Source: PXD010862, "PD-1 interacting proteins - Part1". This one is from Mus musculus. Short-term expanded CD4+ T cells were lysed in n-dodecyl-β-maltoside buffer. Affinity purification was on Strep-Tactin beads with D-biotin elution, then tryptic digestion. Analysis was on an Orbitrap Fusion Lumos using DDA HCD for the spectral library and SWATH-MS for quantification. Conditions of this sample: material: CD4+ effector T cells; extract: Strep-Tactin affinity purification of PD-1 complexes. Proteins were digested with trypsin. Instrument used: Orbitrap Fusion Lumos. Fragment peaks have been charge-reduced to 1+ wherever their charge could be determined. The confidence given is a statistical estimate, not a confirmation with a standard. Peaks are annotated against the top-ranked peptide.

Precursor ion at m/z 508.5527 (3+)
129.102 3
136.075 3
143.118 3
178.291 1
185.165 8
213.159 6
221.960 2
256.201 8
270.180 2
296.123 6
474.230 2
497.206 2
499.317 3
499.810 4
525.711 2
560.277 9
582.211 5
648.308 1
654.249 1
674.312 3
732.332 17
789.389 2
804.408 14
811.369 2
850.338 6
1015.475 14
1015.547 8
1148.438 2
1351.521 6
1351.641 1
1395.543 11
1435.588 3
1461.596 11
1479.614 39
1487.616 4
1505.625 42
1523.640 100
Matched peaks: -
Best candidate: unidentified
Measured neutral mass: 1522.636 Da